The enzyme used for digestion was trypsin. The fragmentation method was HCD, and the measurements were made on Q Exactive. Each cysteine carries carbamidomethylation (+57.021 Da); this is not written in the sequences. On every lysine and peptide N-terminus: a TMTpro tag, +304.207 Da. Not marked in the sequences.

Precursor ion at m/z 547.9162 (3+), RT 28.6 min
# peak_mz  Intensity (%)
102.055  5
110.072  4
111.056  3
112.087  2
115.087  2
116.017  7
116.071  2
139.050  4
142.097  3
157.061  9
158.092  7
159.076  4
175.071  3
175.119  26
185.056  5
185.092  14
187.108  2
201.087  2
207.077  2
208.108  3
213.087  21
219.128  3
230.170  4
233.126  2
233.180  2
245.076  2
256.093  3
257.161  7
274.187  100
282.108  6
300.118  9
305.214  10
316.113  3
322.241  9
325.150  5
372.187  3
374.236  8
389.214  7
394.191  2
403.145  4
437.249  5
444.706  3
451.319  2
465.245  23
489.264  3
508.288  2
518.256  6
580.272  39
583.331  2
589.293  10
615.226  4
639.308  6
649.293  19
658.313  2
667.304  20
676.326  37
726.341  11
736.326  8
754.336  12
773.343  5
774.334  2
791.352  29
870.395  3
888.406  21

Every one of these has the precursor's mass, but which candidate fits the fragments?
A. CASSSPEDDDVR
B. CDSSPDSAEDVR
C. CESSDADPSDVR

Candidate B.

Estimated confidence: 0.99
Peaks accounted for: 102.055 imm E | 112.087 imm R-NH3 | 157.061 int(SS-H2O) | 158.092 y1-NH3 | 159.076 int(SA) | 175.071 int(SS) | 175.119 y1 | 185.092 int(SP) | 201.087 int(AE) | 213.087 int(PD) | 245.076 int(ED) | 257.161 y2-NH3 | 274.187 y2 | 282.108 int(SPD-H2O) | 300.118 int(SPD) | 305.214 tag ion | 316.113 int(AED) | 372.187 y3-NH3 | 389.214 y3 | 403.145 int(DSAE) | 437.249 a1 | 444.706 y8++ | 465.245 b1 | 518.256 y4 | 580.272 b2 | 589.293 y5 | 615.226 int(PDSAED) | 639.308 a3 | 649.293 b3-H2O | 658.313 y6-H2O | 667.304 b3 | 676.326 y6 | 726.341 a4 | 736.326 b4-H2O | 754.336 b4 | 773.343 y7-H2O | 774.334 y7-NH3 | 791.352 y7 | 870.395 y8-H2O | 888.406 y8